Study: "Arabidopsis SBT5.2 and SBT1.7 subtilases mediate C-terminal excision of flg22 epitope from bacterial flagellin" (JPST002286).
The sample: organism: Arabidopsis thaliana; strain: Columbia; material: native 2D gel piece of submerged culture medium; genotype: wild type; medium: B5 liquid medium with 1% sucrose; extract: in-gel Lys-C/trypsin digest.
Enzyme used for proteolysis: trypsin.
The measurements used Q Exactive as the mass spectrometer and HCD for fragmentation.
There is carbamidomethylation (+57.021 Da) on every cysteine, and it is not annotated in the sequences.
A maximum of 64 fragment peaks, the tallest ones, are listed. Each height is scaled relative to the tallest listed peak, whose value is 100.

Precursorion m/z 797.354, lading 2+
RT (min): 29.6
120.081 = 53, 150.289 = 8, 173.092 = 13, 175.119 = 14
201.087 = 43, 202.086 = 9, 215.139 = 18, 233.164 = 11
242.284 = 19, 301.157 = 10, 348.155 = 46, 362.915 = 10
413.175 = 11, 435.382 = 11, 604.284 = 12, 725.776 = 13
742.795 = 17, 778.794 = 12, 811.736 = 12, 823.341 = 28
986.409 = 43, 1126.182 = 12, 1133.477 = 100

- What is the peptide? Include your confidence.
  EAFIFYEECMVR - 99%

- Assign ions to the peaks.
  120.081 -> imm F, 173.092 -> a2, 175.119 -> y1, 201.087 -> b2, 348.155 -> b3, 823.341 -> y6, 986.409 -> y7, 1133.477 -> y8

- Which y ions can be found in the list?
  y1, y6, y7 and y8.

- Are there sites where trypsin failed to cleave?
  None.

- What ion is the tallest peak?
  At m/z 1133.477: y8, corresponding to the last 8 residues (FYEECMVR), charge 1+.

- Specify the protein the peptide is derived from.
  Cysteine-rich repeat secretory protein 4 (CRRSP4, Q9CAC7, Arabidopsis thaliana), residues 120 to 131; number of other genes with the same peptide: 4.